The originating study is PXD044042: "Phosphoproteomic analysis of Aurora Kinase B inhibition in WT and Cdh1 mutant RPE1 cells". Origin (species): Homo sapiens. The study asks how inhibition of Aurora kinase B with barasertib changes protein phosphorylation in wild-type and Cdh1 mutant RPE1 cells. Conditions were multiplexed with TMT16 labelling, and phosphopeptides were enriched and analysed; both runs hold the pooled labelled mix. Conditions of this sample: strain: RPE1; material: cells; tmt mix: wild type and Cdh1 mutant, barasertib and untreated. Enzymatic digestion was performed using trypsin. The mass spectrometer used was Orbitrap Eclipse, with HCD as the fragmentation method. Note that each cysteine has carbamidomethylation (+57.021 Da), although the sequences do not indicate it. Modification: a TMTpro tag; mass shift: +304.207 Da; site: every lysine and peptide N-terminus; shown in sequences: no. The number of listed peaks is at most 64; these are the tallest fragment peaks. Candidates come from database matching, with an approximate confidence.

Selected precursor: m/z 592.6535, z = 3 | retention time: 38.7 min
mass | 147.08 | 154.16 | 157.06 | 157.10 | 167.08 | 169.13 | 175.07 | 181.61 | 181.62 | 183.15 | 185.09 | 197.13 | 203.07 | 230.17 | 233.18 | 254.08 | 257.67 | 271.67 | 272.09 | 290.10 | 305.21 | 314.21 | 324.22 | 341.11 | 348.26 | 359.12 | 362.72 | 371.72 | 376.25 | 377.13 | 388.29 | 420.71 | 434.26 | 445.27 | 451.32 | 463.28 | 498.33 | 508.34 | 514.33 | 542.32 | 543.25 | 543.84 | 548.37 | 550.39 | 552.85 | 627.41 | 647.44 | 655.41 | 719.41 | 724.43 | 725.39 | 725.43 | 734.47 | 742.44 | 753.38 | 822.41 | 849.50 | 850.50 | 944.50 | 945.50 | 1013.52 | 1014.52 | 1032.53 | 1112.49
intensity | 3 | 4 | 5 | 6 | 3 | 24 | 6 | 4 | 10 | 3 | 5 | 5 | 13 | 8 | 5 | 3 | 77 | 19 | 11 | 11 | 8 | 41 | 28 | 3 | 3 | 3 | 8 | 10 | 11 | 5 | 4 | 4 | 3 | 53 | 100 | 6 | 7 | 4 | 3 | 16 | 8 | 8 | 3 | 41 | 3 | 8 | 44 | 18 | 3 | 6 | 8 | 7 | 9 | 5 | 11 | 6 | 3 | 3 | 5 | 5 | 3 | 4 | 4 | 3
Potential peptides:
1. AS(ph)PLSSDSPVK (very strong, 99%)
Molecular formula: C62[13C]14H129N14[15N]4O27P; Theoretical neutral mass: 1774.9363 Da; Explained intensity: 63%; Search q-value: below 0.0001; Species: Homo sapiens; Precursor neutral mass: 1774.939 Da; Order not shown by the fragments: P3-L4
Ion assignments: SS-CO internal (147.08); SS-H2O internal (157.06); SP-CO internal (157.10); SP-H2O internal (167.08); PV-CO internal (169.13); SS internal (175.07); SP internal (185.09); PV internal (197.13); SD internal (203.07); SSD-H2O internal (272.09); SSD internal (290.10); whole tag (305.21); y3²⁺ (324.22); a1 (348.26); b1 (376.25); SSDS internal (377.13); b2-H3PO4 (445.27); y1 (451.32); b3-H3PO4 (542.32); b2 (543.25); y2 (550.39); y3 (647.44); b4-H3PO4 (655.41); a4 (725.39); y4 (734.47); b5-H3PO4 (742.44); b4 (753.38); b5-H2O (822.41); y5 (849.50); y5 M+1 (850.50); b7-H3PO4 (944.50); b7-H3PO4 M+1 (945.50)